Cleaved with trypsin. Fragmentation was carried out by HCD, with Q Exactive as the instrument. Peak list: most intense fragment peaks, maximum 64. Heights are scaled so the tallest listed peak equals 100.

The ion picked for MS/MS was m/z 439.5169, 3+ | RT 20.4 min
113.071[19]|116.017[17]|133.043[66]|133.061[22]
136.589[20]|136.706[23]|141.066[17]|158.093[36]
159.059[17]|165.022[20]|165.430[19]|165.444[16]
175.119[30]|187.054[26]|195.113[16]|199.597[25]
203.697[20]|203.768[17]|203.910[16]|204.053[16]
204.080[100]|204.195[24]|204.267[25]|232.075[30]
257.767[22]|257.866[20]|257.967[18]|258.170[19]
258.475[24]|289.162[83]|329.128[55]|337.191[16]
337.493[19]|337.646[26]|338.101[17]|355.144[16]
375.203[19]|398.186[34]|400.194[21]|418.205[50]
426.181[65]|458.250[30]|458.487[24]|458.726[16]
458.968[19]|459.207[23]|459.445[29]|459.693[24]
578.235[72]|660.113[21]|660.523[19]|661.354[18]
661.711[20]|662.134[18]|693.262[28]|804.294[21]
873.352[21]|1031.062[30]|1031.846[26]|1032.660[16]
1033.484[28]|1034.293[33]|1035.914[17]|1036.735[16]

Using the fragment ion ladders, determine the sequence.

Neutral mass 1315.529 Da (precursor m/z 439.5169, 3+).

y series, read from the C-terminus, starting from water plus a proton (19.018):
y1 175.119: +156.101 = R
y ion 289.162: +114.043 = tentatively N, or G + G
y ion 418.205: +129.043 = E
y ion 578.235: +160.030 = C(+57.02)
y ion 693.262: +115.027 = D
What is left from the last y ion to MH+: 623.27 = a gap (residues unknown)

b series, N-terminal residue first, counted from a proton (1.007):
b2 232.075: +231.068 = maybe A + C(+57.02); order not shown
b3 329.128: +97.053 = P
b4 426.181: +97.053 = P

Joining the ladders at b 426.181 and y 693.262: 198.10 = maybe P + T; order not shown

What the steps support is {231.068}PP{198.10}DC(cam)E{114.043}R; they leave the rest open.

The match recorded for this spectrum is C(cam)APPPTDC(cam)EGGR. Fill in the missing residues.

- C(cam)A: calculated 231.068, observed 231.068
- PT: calculated 198.100, observed 198.10
- GG: calculated 114.043, observed 114.043
Calculated mass 1315.529 Da; observed 1315.529 Da.

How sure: secure
Ions assigned:
a1	133.043
y1-NH3	158.093
y1	175.119
a2	204.080
b2	232.075
y3	289.162
b3	329.128
a4	398.186
y4-H2O	400.194
y4	418.205
b4	426.181
y5	578.235
y6	693.262
y8-H2O	873.352